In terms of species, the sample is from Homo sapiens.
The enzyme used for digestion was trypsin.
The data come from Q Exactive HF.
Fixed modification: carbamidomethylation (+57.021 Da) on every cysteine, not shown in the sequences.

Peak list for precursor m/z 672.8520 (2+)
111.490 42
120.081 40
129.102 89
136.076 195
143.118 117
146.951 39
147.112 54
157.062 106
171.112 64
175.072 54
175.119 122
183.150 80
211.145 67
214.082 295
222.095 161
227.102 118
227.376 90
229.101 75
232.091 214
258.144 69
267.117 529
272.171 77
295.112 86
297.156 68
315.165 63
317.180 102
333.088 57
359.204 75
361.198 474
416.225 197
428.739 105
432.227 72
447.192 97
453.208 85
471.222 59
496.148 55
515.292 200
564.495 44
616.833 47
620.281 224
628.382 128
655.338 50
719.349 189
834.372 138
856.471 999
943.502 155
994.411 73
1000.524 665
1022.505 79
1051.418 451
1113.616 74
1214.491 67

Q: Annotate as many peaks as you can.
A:
175.119: y1
272.171: y2
359.204: y3
416.225: y4
515.292: y5
628.382: y6
856.471: y8
428.739: y8²⁺
943.502: y9
1000.524: y10
1113.616: y11
175.072: b2
232.091: b3
157.062: b2-H2O
214.082: b3-H2O
471.222: b6-H2O
143.118: internal-GL-CO
171.112: internal-GL
229.101: internal-PM
258.144: internal-SGL
315.165: internal-SGLG

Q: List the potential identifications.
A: SSGLGSPMIVGSPR [99%]